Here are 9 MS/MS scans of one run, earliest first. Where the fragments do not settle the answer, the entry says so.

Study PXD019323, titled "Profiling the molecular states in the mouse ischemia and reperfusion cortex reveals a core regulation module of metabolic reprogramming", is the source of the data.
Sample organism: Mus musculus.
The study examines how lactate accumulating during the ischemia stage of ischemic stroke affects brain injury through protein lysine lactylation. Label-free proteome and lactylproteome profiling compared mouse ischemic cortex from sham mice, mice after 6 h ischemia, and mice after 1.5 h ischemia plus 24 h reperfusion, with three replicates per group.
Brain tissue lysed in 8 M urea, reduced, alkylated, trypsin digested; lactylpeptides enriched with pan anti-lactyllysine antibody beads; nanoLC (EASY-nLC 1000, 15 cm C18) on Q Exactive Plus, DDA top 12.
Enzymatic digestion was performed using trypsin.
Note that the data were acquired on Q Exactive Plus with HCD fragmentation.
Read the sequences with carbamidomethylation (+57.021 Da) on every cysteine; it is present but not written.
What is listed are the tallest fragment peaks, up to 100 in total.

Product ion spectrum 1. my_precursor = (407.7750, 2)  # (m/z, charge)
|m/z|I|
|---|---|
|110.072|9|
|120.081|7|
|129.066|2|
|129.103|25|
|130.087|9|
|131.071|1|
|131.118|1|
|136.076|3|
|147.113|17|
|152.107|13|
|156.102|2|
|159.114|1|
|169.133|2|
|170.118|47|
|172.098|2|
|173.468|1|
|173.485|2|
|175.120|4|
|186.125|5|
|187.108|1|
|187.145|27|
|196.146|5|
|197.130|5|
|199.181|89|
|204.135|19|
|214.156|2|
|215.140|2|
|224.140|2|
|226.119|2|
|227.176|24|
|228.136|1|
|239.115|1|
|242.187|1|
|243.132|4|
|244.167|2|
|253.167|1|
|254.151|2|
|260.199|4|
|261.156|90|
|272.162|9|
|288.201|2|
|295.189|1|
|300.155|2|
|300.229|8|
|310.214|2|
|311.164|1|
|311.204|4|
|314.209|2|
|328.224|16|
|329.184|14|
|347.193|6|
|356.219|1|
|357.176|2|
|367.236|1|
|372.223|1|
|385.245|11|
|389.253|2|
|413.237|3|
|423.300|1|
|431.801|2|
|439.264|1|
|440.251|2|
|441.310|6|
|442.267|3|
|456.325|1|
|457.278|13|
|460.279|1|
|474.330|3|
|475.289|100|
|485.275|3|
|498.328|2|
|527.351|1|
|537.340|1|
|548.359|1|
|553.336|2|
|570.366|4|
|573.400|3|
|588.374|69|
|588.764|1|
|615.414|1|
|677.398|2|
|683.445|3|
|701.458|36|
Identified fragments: {"y1 +K": 147.113, "y2 +G": 204.135, "y3 +G": 261.156, "y4 +K(+86.04)": 475.289, "y5 +I": 588.374, "y6 +L": 701.458, "b2 +LL": 227.176, "y1-H2O": 129.103, "y1-NH3": 130.087, "y2-H2O": 186.125, "y2-NH3": 187.108, "y4-H2O": 457.278, "a2": 199.181, "int. K(+86.04)G-CO": 244.167, "int. K(+86.04)G": 272.162, "int. IK(+86.04)-CO": 300.229, "int. IK(+86.04)": 328.224, "int. K(+86.04)GG": 329.184, "int. IK(+86.04)G": 385.245, "int. LIK(+86.04)": 441.310, "int. IK(+86.04)GG": 442.267, "int. LIK(+86.04)G": 498.328}
Ranked matches:
1. LLIK(+86.04)GGK (60%)
2. ILIK(+86.04)GGK (30%)
These differ only by I and L, which have the same mass.
Observed mass: 813.535 Da

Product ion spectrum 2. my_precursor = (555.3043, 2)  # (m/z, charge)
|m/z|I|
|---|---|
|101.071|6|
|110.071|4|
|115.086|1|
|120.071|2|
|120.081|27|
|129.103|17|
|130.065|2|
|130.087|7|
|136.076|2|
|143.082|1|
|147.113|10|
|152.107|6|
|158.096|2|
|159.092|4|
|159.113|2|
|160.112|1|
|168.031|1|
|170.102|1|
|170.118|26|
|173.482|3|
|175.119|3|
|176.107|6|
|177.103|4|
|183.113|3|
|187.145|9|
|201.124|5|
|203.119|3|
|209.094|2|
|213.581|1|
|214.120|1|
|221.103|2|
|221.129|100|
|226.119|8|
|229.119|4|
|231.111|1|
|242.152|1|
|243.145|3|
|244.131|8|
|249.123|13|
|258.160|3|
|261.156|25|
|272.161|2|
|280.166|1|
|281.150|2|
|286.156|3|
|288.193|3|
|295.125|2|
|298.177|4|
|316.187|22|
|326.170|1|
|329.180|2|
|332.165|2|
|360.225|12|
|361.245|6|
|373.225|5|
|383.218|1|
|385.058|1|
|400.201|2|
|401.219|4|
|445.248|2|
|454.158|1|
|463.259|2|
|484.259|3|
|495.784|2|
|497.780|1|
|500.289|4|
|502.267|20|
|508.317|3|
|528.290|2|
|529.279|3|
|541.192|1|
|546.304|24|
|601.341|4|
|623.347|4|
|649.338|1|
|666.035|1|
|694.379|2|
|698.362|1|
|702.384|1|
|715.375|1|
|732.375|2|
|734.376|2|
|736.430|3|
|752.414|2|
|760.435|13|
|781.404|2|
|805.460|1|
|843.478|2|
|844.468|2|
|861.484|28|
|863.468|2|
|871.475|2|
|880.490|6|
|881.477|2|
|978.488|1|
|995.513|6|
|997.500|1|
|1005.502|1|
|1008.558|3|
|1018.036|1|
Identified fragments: {"y1 +K": 147.113, "y2 +N": 261.156, "y3 +V": 360.225, "y4 +W": 546.304, "y5 +K(+86.04)": 760.435, "y6 +T": 861.484, "y7 +F": 1008.558, "b2 +TF": 249.123, "y1-H2O": 129.103, "y1-NH3": 130.087, "y2-H2O": 243.145, "y2-NH3": 244.131, "y4-H2O": 528.290, "y4-NH3": 529.279, "y6-H2O": 843.478, "b2-H2O": 231.111, "b3-H2O": 332.165, "b5-H2O": 732.375, "a2": 221.129, "int. VN": 214.120, "int. WV-CO": 258.160, "int. WV": 286.156, "int. TK(+86.04)-CO": 288.193, "int. TK(+86.04)-H2O": 298.177, "int. TK(+86.04)": 316.187, "int. K(+86.04)W-CO": 373.225, "int. WVN": 400.201, "int. K(+86.04)W": 401.219, "int. FTK(+86.04)-H2O": 445.248, "int. FTK(+86.04)": 463.259, "int. TK(+86.04)W-H2O": 484.259, "int. K(+86.04)WV": 500.289, "int. TK(+86.04)W": 502.267, "int. FTK(+86.04)W": 649.338, "immonium F": 120.081, "immonium W": 159.092}
Ranked matches:
1. TFTK(+86.04)WVNK (90%)
Mass error: +2.1 ppm | Observed mass: 1108.594 Da | Order not shown by the fragments: none

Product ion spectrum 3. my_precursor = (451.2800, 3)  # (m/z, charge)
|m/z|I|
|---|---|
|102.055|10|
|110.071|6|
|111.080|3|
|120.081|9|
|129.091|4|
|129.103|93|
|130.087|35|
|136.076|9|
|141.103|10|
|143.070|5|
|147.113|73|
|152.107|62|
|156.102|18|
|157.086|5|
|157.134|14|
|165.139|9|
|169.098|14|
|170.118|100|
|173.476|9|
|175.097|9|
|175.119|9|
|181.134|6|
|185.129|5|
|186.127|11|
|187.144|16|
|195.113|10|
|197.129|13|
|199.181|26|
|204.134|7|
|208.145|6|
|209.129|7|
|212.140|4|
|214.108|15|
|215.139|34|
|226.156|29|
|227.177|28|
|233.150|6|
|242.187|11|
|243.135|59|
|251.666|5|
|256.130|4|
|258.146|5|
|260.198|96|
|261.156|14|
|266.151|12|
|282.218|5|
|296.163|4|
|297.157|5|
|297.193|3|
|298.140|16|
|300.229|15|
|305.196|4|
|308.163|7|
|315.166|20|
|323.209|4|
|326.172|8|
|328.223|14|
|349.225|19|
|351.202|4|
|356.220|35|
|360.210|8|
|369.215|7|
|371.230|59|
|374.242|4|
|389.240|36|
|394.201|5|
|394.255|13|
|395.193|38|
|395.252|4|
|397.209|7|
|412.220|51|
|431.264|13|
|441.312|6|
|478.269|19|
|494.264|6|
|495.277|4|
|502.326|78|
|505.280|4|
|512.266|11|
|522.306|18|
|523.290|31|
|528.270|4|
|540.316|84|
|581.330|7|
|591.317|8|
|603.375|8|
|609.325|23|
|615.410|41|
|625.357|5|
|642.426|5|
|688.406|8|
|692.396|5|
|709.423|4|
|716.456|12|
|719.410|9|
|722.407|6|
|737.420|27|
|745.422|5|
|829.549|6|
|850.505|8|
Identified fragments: {"y1 +K": 147.113, "y2 +I": 260.198, "y3 +E": 389.240, "y4 +I": 502.326, "y4++": 251.666, "y5 +I": 615.410, "y6 +K(+86.04)": 829.549, "b2 +KP": 226.156, "b3 +P": 323.209, "b5 +AE": 523.290, "b6 +K(+86.04)": 737.420, "b6++": 369.215, "b7 +I": 850.505, "y1-H2O": 129.103, "y1-NH3": 130.087, "y2-H2O": 242.187, "y3-H2O": 371.230, "b2-H2O": 208.145, "b2-NH3": 209.129, "b3-H2O": 305.196, "b5-H2O": 505.280, "b6-H2O": 719.410, "b6-H2O++": 360.210, "a6": 709.423, "int. PPA": 266.151, "int. PAE": 298.140, "int. IIE": 356.220, "int. PPAE": 395.193, "int. K(+86.04)II": 441.312, "int. PPAEK(+86.04)": 609.325, "int. PAEK(+86.04)I": 625.357, "int. PPAEK(+86.04)I": 722.407, "immonium E": 102.055}
Ranked matches:
1. KPPAEK(+86.04)IIEIK (90%)
Mass error: +4.4 ppm | Observed mass: 1350.818 Da | Order not shown by the fragments: K1-P2, A4-E5

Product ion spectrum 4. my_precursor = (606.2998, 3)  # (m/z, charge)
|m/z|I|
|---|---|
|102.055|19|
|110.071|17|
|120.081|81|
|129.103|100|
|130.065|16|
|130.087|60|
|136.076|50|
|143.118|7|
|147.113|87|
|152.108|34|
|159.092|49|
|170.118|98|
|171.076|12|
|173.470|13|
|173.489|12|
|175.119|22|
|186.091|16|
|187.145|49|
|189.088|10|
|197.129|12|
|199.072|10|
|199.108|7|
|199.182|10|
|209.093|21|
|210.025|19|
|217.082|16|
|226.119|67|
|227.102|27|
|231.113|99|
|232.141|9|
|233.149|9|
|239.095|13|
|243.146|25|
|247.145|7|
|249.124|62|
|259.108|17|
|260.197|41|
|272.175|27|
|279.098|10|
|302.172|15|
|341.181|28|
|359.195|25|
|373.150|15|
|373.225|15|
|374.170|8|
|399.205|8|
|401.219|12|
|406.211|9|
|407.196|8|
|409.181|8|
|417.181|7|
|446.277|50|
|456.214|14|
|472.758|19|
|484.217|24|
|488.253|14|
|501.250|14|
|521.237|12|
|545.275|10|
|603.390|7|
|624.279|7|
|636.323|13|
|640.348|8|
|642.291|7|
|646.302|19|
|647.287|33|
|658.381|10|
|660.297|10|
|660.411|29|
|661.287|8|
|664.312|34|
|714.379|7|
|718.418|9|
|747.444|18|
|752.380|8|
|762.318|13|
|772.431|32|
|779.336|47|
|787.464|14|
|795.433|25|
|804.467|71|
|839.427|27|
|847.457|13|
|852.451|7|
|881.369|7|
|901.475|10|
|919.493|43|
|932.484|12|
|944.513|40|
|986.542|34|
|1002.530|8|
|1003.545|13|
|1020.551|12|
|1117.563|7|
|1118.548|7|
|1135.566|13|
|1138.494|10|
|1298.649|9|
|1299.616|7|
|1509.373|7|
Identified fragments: {"y1 +K": 147.113, "y2 +I": 260.197, "y3 +W": 446.277, "y4 +K(+86.04)": 660.411, "y5 +S": 747.444, "y6 +G": 804.467, "y7 +D": 919.493, "y8 +T": 1020.551, "y9 +D": 1135.566, "y10 +Y": 1298.649, "y1-H2O": 129.103, "y1-NH3": 130.087, "y7-H2O": 901.475, "y8-H2O": 1002.530, "y9-H2O": 1117.563, "y9-NH3": 1118.548, "b2-H2O": 259.108, "b3-H2O": 373.150, "b4-H2O": 501.250, "b5-H2O": 664.312, "b7-NH3": 881.369, "a1": 102.055, "a2": 249.124, "int. GSK(+86.04)-H2O": 341.181, "int. GSK(+86.04)": 359.195, "int. NKY": 406.211, "int. KYD": 407.196, "int. SK(+86.04)W": 488.253, "int. NKYD": 521.237, "int. GSK(+86.04)W": 545.275, "immonium F": 120.081, "immonium Y": 136.076, "immonium W": 159.092}
Ranked matches:
1. EFNKYDTDGSK(+86.04)WIK (90%)
Mass error: +5.3 ppm | Observed mass: 1815.878 Da | Order not shown by the fragments: E1-K4

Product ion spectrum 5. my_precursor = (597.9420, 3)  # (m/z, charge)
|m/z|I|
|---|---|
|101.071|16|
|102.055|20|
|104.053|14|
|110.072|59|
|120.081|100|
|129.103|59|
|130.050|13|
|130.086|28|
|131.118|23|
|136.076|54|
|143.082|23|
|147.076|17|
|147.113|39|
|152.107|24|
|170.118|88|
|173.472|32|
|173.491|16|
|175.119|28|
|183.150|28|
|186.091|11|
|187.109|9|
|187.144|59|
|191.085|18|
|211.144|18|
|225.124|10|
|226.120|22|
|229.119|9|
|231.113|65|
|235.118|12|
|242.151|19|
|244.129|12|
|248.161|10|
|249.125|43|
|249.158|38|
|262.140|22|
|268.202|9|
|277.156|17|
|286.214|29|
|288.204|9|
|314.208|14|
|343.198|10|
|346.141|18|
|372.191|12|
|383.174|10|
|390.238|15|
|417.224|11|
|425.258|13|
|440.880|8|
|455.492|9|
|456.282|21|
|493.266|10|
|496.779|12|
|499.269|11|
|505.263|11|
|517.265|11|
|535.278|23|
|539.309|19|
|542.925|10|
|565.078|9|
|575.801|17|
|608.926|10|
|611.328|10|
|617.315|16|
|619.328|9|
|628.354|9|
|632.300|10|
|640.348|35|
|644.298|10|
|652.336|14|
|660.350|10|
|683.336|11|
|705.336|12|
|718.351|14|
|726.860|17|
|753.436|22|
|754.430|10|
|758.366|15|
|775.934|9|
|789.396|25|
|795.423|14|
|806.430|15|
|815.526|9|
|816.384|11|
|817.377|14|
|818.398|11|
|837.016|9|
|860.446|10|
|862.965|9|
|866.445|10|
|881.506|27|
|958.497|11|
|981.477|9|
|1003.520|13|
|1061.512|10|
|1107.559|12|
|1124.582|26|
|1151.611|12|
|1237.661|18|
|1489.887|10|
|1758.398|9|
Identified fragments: {"y1 +K": 147.113, "y2 +D": 262.140, "y3 +K": 390.238, "y4 +D": 505.263, "y5 +F": 652.336, "y6 +H": 789.396, "y7 +K(+86.04)": 1003.520, "y8++ +F": 575.801, "y11++ +SMM(+15.99)": 758.366, "y1-H2O": 129.103, "y1-NH3": 130.086, "y2-H2O": 244.129, "y3-NH3++": 187.109, "y7-H2O++": 493.266, "b3-H2O": 346.141, "a1": 102.055, "a2": 249.125, "int. FK(+86.04)H": 499.269, "immonium M": 104.053, "immonium H": 110.072, "immonium F": 120.081}
Ranked matches:
1. EFSMM(+15.99)FK(+86.04)HFDKDK (50%)
2. EFSM(+15.99)MFK(+86.04)HFDKDK (40%)
The doubt is over which residue is modified.
Observed mass: 1790.804 Da

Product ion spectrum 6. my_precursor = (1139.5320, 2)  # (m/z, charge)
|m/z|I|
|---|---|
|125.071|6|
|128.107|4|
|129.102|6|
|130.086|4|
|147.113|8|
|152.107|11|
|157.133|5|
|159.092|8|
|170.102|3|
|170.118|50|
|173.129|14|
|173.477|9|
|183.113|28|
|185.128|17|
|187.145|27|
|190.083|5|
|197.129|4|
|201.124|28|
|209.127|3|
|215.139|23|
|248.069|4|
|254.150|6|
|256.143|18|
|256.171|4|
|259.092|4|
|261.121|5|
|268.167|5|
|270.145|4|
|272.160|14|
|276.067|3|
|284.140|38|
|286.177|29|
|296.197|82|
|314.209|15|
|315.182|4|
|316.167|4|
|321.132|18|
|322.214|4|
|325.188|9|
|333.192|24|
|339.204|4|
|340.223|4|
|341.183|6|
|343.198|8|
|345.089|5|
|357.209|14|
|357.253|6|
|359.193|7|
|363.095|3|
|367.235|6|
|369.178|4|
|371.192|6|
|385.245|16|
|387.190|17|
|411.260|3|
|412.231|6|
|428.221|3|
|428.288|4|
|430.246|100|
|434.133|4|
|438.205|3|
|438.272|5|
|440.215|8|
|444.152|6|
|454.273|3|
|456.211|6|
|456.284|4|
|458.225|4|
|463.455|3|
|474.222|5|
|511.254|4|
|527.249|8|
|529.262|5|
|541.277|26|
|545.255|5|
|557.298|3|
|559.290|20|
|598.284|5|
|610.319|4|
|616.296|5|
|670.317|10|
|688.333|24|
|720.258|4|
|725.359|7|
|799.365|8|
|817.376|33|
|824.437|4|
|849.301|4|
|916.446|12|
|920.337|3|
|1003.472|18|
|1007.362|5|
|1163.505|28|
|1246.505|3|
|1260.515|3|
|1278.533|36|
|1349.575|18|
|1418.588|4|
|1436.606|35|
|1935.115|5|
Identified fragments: {"y1 +K": 147.113, "y2 +W": 333.192, "y3 +P": 430.246, "y4 +E": 559.290, "y5 +E": 688.333, "y6 +E": 817.376, "y7 +V": 916.446, "y8 +S": 1003.472, "y9 +C": 1163.505, "y10 +D": 1278.533, "y11 +A": 1349.575, "y12 +S": 1436.606, "b2 +VT": 201.124, "b3 +L": 314.209, "b4 +A": 385.245, "b5 +A": 456.284, "y1-H2O": 129.102, "y1-NH3": 130.086, "y2-H2O": 315.182, "y2-NH3": 316.167, "y4-H2O": 541.277, "y5-H2O": 670.317, "y6-H2O": 799.365, "y10-H2O": 1260.515, "y12-H2O": 1418.588, "b2-H2O": 183.113, "b3-H2O": 296.197, "b4-H2O": 367.235, "b5-H2O": 438.272, "b7-H2O": 610.319, "a2": 173.129, "a4": 357.253, "a5": 428.288, "int. LA-CO": 157.133, "int. LA": 185.128, "int. TL-CO": 187.145, "int. TL-H2O": 197.129, "int. TL": 215.139, "int. CS": 248.069, "int. PW-CO": 256.143, "int. EE": 259.092, "int. TLA-H2O": 268.167, "int. GK(+86.04)": 272.160, "int. DC": 276.067, "int. PW": 284.140, "int. TLA": 286.177, "int. GK(+86.04)S-H2O": 341.183, "int. DCS-H2O": 345.089, "int. GK(+86.04)S": 359.193, "int. DCS": 363.095, "int. LAAN(+0.98)": 371.192, "int. N(+0.98)GK(+86.04)": 387.190, "int. SADC": 434.133, "int. AN(+0.98)GK(+86.04)": 458.225, "int. N(+0.98)GK(+86.04)S": 474.222, "immonium W": 159.092}
Ranked matches:
1. VTLAAN(+0.98)GK(+86.04)SADCSVEEEPWK (90%)
Mass error: +1.0 ppm | Observed mass: 2277.049 Da | Order not shown by the fragments: V1-T2, N6-K8

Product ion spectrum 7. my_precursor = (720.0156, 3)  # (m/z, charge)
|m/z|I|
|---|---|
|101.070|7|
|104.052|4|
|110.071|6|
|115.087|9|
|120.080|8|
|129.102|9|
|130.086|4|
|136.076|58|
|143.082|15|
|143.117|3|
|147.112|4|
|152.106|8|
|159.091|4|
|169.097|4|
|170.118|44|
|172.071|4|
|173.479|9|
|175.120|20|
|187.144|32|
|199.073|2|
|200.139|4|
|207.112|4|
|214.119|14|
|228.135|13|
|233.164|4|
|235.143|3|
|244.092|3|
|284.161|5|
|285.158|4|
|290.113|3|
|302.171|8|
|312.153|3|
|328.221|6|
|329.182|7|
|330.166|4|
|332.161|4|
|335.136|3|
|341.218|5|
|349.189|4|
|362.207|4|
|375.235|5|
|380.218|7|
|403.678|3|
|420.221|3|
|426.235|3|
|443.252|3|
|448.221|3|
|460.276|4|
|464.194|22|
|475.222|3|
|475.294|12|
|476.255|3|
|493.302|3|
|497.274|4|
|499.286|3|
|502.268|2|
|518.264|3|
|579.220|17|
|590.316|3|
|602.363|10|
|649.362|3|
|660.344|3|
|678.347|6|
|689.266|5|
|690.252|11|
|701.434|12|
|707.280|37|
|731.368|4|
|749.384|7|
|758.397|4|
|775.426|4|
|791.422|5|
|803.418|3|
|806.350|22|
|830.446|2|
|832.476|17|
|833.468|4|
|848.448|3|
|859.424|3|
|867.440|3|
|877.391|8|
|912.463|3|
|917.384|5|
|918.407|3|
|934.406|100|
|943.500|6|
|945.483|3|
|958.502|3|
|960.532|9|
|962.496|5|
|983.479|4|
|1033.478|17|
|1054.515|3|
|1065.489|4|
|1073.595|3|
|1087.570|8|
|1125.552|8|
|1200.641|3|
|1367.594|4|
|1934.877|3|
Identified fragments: {"y1 +R": 175.120, "y3 +CE": 464.194, "y4 +D": 579.220, "y4++": 290.113, "y5 +Q": 707.280, "y6 +V": 806.350, "y6++": 403.678, "y7 +A": 877.391, "y8 +G": 934.406, "y9 +V": 1033.478, "y12 +GNY": 1367.594, "b2 +AA": 143.082, "b3 +A": 214.119, "b6 +YSK(+86.04)": 678.347, "b7 +L": 791.422, "b8 +G": 848.448, "b9 +N": 962.496, "b10 +Y": 1125.552, "y5-H2O": 689.266, "y5-NH3": 690.252, "y8-NH3": 917.384, "b6-H2O": 660.344, "b8-H2O": 830.446, "b9-NH3": 945.483, "a2": 115.087, "int. GN": 172.071, "int. VQ-CO": 200.139, "int. VQ": 228.135, "int. QD": 244.092, "int. SK(+86.04)-H2O": 284.161, "int. LGN": 285.158, "int. SK(+86.04)": 302.171, "int. K(+86.04)L": 328.221, "int. GNY": 335.136, "int. LGNY": 448.221, "int. K(+86.04)LGN": 499.286, "immonium Q": 101.070, "immonium Y": 136.076}
Ranked matches:
1. AAAYSK(+86.04)LGNYVGAVQDCER (90%)
Mass error: +4.1 ppm | Observed mass: 2157.025 Da | Order not shown by the fragments: Y4-K6, C17-E18

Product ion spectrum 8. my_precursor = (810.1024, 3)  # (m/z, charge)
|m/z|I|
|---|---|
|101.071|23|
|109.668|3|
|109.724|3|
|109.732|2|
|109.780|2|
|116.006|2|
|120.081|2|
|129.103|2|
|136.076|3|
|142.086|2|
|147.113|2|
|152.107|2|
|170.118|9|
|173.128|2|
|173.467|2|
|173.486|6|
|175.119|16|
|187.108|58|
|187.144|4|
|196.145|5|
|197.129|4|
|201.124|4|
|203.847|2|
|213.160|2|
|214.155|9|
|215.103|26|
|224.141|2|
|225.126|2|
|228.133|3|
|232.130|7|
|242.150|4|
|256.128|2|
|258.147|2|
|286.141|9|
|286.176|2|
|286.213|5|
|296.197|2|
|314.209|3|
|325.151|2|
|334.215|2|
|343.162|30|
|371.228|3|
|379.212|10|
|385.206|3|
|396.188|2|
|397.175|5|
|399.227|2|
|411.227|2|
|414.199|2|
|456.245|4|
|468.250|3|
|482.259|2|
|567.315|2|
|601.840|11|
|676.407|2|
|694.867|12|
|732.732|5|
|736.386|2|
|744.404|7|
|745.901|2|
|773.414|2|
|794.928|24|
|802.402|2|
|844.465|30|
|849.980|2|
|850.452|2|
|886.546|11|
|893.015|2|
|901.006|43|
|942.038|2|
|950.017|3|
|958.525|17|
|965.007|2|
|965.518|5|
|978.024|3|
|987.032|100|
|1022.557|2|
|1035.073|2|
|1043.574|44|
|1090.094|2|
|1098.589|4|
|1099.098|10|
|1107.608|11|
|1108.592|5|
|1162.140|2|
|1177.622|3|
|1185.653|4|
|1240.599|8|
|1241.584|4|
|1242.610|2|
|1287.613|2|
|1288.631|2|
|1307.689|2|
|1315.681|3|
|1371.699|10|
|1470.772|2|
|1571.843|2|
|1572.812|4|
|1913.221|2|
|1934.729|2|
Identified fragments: {"y1 +R": 175.119, "y5": 676.407, "y7 +PL": 886.546, "y9++ +CR": 601.840, "y11++ +GE": 694.867, "y12++ +V": 744.404, "y13++ +T": 794.928, "y14++ +V": 844.465, "y15++ +I": 901.006, "y16++ +D": 958.525, "y17++ +G": 987.032, "y18++ +I": 1043.574, "y19++ +Q": 1107.608, "b2 +DV": 215.103, "b3 +Q": 343.162, "b4 +I": 456.245, "y9-NH3": 1185.653, "y11-NH3": 1371.699, "y12-NH3": 1470.772, "y13-NH3": 1571.843, "y16-NH3++": 950.017, "y17-H2O++": 978.024, "y18-NH3++": 1035.073, "y19-H2O++": 1098.589, "y19-NH3++": 1099.098, "b3-H2O": 325.151, "b10-H2O": 1022.557, "a2": 187.108, "int. VT-CO": 173.128, "int. VT": 201.124, "int. IV": 213.160, "int. QI-CO": 214.155, "int. VQ": 228.133, "int. QI": 242.150, "int. TVG": 258.147, "int. IGD": 286.141, "int. IVT-H2O": 296.197, "int. IVT": 314.209, "int. IGDI": 399.227, "int. QIGD": 414.199, "immonium Q": 101.071}
Ranked matches:
1. DVQIGDIVTVGECRPLSK(+86.04)TVR (85%)
Mass error: +2.6 ppm | Observed mass: 2427.285 Da | Order not shown by the fragments: D1-V2, G11-E12, C13-R14, P15-L16, S17-V20

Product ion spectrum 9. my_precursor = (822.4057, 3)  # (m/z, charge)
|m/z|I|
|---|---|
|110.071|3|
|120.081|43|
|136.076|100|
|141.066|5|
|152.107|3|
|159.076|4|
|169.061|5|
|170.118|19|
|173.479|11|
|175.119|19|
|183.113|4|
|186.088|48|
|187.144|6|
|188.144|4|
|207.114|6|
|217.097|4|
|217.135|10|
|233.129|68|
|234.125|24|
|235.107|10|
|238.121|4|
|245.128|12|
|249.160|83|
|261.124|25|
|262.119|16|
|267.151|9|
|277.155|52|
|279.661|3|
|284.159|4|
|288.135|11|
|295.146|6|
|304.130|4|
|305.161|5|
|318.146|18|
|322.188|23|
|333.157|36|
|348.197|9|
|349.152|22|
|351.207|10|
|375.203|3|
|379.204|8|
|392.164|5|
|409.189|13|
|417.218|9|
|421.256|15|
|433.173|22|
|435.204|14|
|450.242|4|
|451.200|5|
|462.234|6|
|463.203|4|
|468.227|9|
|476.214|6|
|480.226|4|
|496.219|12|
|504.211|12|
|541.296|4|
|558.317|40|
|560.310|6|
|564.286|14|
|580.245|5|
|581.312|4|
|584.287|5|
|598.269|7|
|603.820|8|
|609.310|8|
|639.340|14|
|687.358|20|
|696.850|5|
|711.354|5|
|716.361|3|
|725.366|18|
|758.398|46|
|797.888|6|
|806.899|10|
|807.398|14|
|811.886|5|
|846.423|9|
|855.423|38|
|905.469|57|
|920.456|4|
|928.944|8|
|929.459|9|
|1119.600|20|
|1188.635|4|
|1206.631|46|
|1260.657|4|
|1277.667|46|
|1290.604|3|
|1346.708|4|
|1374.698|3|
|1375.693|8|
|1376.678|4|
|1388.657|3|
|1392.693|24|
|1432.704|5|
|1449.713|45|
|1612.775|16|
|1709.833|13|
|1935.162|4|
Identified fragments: {"y1 +R": 175.119, "y2 +F": 322.188, "y3 +V": 421.256, "y4 +H": 558.317, "y4++": 279.661, "y5 +E": 687.358, "y6 +A": 758.398, "y7 +F": 905.469, "y8 +K(+86.04)": 1119.600, "y8++": 560.310, "y9 +S": 1206.631, "y9++": 603.820, "y10 +A": 1277.667, "y10++": 639.340, "y11 +D": 1392.693, "y11++": 696.850, "y12 +G": 1449.713, "y12++": 725.366, "y13 +Y": 1612.775, "y13++": 806.899, "y14 +P": 1709.833, "y14++": 855.423, "y15++ +F": 928.944, "b2 +IY": 277.155, "b3 +A": 348.197, "b4 +N": 462.234, "b5 +F": 609.310, "y2-NH3": 305.161, "y4-NH3": 541.296, "y9-H2O": 1188.635, "y10-NH3": 1260.657, "y11-H2O": 1374.698, "y12-NH3": 1432.704, "y12-H2O++": 716.361, "y13-H2O++": 797.888, "y14-H2O++": 846.423, "a2": 249.160, "a5": 581.312, "int. AS-H2O": 141.066, "int. AS": 159.076, "int. AN": 186.088, "int. YA-CO": 207.114, "int. FP-CO": 217.135, "int. PY-CO": 233.129, "int. NF-CO": 234.125, "int. YA": 235.107, "int. FP": 245.128, "int. PY": 261.124, "int. NF": 262.119, "int. FF-CO": 267.151, "int. FF": 295.146, "int. PYG": 318.146, "int. ANF": 333.157, "int. YAN": 349.152, "int. NFF": 409.189, "int. PYGD": 433.173, "int. ANFF": 480.226, "int. YANF": 496.219, "int. PYGDA": 504.211, "immonium H": 110.071, "immonium F": 120.081, "immonium Y": 136.076, "y13++ M+1": 807.398}
Ranked matches:
1. IYANFFPYGDASK(+86.04)FAEHVFR (90%)
Mass error: +4.1 ppm | Observed mass: 2464.195 Da | Order not shown by the fragments: I1-Y2